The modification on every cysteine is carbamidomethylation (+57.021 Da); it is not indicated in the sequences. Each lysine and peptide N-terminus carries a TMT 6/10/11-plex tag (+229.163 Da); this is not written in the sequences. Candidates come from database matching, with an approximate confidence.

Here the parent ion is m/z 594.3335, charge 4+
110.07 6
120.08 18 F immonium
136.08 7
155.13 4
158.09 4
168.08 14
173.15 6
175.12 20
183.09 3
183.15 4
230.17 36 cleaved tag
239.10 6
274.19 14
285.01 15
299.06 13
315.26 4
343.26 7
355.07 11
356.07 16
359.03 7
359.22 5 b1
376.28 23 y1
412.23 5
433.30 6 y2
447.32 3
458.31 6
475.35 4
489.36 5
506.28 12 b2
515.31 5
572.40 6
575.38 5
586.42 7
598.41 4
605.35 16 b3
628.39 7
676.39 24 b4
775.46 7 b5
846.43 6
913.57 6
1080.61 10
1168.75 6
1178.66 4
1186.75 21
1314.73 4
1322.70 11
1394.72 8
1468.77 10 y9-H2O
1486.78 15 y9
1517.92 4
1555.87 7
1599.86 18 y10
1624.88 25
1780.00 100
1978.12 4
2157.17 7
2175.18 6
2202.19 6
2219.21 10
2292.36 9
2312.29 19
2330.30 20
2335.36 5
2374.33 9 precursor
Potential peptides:
1. EFVAVLGDKPNQFGK and a potassium ion in place of a proton (+37.956 Da), position not fixed by the fragments [90%]
Precursor neutral mass: 2373.305 Da

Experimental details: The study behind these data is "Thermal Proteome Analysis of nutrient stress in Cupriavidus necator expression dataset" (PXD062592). This sample is of Cupriavidus necator H16 origin. Proteins were cut into peptides with trypsin. Tandem mass spectra were obtained on Q Exactive. Fragment peaks have been charge-reduced to 1+ wherever their charge could be determined.